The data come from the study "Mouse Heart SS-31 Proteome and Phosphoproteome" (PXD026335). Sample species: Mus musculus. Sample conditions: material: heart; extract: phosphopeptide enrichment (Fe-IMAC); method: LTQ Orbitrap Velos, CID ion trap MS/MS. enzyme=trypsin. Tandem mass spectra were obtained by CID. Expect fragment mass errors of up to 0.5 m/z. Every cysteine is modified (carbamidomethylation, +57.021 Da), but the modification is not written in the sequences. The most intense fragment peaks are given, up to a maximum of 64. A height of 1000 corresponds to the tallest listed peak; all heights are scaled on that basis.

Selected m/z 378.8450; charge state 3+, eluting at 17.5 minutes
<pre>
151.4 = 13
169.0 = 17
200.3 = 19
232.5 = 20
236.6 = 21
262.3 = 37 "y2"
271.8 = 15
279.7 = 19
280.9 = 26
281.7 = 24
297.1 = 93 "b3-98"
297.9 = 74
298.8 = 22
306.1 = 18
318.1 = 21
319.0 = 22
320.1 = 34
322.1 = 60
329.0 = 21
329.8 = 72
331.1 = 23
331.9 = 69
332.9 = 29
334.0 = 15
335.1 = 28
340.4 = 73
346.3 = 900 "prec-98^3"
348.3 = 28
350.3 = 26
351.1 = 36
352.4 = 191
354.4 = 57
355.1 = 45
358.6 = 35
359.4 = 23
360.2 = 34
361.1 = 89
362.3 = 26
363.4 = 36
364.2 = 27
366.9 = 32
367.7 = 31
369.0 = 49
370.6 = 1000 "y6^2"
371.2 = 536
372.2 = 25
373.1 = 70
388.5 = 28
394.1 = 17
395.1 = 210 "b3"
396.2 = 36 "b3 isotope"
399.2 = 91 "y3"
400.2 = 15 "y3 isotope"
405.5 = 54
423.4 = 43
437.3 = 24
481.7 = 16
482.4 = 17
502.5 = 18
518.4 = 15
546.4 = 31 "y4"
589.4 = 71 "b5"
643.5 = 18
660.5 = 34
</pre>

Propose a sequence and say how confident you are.
ARS(+79.97)PPFHSR (confidence 98%)

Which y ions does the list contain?
y2, y3, y4 and y6.

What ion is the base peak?
m/z 370.6 is assigned as y6^2, that is, the last 6 residues (PPFHSR), charge 2+.

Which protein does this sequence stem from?
Proline rich basic protein 1 (Prob1, A0A087WR45), residues 374 to 382.

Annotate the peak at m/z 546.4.
The peak at m/z 546.4 comes from y4, that is, the last 4 residues (FHSR), charge 1+.